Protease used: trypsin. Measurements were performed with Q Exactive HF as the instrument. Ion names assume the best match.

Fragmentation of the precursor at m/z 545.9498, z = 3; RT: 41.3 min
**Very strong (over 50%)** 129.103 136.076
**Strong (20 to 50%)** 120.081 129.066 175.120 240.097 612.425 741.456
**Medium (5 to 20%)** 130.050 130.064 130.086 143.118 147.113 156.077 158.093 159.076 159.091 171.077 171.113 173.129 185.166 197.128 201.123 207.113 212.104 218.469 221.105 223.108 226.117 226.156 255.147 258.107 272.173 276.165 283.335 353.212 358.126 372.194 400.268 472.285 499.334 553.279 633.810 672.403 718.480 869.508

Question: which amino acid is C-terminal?
Arginine, i.e. R.

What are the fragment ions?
{"y1": 175.12, "y2": 272.17, "y3": 400.27, "y4": 499.33, "y5": 612.43, "y6": 741.46, "y7": 869.51, "b2": 258.11, "y1-NH3": 158.09, "y2-NH3": 255.15, "b2-H2O": 240.10, "Imm-Y": 136.08}

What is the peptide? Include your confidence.
EQASTSYQELVKPR
Conf.: firm, 99%

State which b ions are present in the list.
b2.

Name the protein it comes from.
Probable quinate permease (AFUA_3G14170, Q4WYT3, Aspergillus fumigatus), residues 245 to 258; it is shared, with other genes numbering 1.

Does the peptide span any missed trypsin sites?
No missed sites.

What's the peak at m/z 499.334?
Peak at m/z 499.334, assigned y4: the last 4 residues (VKPR), charge 1+.